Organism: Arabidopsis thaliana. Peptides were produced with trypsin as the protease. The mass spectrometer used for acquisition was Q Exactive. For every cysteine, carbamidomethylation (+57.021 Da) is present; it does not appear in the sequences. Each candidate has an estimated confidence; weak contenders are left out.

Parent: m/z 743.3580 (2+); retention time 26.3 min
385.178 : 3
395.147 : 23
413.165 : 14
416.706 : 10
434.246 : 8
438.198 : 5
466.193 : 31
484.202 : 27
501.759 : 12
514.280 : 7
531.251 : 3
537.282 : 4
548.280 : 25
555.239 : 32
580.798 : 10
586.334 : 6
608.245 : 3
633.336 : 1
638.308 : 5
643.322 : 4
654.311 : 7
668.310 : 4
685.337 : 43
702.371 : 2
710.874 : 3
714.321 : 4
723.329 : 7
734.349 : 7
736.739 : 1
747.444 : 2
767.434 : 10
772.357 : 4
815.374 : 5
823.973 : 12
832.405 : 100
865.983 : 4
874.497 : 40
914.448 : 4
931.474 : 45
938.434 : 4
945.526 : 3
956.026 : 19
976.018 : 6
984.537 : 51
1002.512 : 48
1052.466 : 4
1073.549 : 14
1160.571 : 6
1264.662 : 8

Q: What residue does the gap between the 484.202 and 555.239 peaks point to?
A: Gap of 71.037 observed, consistent with residue mass 71.037 for alanine (A).

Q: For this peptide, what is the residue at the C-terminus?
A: R = arginine.

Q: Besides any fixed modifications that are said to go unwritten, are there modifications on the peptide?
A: Yes, the following: cyclisation to pyroglutamate on the N-terminus.

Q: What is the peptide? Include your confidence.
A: (pyro)-QVDSAAVFHNASTR
Estimated probability: 0.99

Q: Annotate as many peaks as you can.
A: 832.405 y7 | 1002.512 y9 | 931.474 y8 | 685.337 y6 | 555.239 b6 | 466.193 b5-H2O | 484.202 b5 | 548.280 y5 | 1073.549 y10 | 413.165 b4 | 501.759 y9 2+ | 580.798 y11 2+ | 416.706 y7 2+ | 734.349 p-H2O 2+ | 654.311 b7 | 1160.571 y11 | 815.374 y7-NH3 | 638.308 y12 2+ | 938.434 b9 | 1052.466 b10 | 537.282 y10 2+ | 668.310 y6-NH3 | 914.448 y8-NH3 | 531.251 y5-NH3